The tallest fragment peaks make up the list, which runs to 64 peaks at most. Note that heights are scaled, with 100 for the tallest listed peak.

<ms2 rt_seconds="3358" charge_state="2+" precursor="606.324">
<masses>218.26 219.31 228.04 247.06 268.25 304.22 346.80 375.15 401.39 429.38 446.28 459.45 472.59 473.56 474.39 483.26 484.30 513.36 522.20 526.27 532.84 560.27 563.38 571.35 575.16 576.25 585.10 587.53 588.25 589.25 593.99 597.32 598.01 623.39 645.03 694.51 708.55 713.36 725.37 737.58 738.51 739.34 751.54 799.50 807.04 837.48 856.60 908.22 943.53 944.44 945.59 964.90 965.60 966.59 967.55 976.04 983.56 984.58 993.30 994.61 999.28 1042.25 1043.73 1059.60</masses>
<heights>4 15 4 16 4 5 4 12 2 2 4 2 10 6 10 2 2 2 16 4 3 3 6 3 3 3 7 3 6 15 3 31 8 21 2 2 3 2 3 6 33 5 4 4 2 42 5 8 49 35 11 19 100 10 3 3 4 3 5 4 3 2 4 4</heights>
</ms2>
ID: FVGAVDPIMEK(+6.02) (almost certain, 99%)
Modifications: a heavy SILAC label on K11; Formula: C49[13C]6H88N12O16S; Intensity explained: 54%; Bonds covered: 8 of 10; Protein match: Argininosuccinate lyase (Asl, Q91YI0); Position in protein: 13-23
Peaks accounted for: [(965.60, "y9"), (837.48, "y7"), (738.51, "y6"), (597.32, "precursor-H2O++"), (623.39, "y5"), (247.06, "b2"), (219.31, "a2"), (589.25, "b6"), (375.15, "b4"), (474.39, "b5"), (966.59, "y9 13C"), (908.22, "y8"), (304.22, "b3"), (739.34, "y6 13C"), (799.50, "b8"), (526.27, "y4"), (1059.60, "b10"), (571.35, "b6-H2O")]

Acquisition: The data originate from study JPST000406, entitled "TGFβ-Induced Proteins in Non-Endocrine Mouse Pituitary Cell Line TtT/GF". organism=Mus musculus. Protease used: trypsin. The experiment used LTQ Orbitrap as its mass spectrometer. Expect fragment mass errors of up to 0.5 m/z.